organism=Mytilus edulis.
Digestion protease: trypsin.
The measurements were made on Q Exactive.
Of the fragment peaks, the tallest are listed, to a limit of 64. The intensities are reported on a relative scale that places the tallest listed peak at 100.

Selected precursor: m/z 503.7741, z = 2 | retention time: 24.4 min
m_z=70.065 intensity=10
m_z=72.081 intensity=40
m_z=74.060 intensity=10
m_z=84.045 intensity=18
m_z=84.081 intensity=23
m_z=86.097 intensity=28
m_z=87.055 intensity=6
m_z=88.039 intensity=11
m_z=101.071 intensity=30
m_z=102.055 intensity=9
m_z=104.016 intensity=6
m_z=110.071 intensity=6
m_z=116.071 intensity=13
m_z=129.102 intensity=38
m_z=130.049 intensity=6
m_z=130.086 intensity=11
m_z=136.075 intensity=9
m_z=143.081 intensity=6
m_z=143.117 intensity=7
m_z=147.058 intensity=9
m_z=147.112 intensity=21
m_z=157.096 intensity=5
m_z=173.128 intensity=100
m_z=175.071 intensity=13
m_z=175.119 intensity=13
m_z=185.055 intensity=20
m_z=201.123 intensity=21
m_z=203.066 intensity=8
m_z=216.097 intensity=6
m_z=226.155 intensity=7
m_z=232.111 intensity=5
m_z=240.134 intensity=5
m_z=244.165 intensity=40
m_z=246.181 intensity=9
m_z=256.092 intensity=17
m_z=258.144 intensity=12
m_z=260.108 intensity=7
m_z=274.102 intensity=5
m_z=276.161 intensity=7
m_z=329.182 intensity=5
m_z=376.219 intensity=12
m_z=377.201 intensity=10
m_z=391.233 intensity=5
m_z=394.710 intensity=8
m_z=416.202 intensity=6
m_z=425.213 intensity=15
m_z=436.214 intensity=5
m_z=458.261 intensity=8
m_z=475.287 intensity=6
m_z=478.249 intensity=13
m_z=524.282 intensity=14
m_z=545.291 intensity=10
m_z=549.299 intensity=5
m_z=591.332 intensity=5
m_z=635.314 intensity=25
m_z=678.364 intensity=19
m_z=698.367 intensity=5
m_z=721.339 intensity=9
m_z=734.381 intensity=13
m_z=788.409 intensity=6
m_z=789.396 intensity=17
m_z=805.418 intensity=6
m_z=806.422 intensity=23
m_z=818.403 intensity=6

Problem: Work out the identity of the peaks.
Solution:
147.112 → y1 +K
377.201 → y3 +TE
478.249 → y4 +T
591.332 → y5 +L
678.364 → y6 +S
806.422 → y7 +Q
201.123 → b2 +TV
329.182 → b3 +Q
129.102 → y1-H2O
130.086 → y1-NH3
258.144 → y2-H2O
788.409 → y7-H2O
789.396 → y7-NH3
394.710 → y7-H2O 2+
74.060 → a1
173.128 → a2
216.097 → int QS
72.081 → immonium V
84.045 → immonium E-H2O
84.081 → immonium K-NH3
86.097 → immonium L/I
101.071 → immonium Q
102.055 → immonium E

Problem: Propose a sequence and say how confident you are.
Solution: TVQSLTTEK (confident)

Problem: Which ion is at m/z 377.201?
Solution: The peak at m/z 377.201 comes from y3, that is, the last 3 residues (TEK), charge 1+.

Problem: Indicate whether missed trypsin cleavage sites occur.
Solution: Count: 0.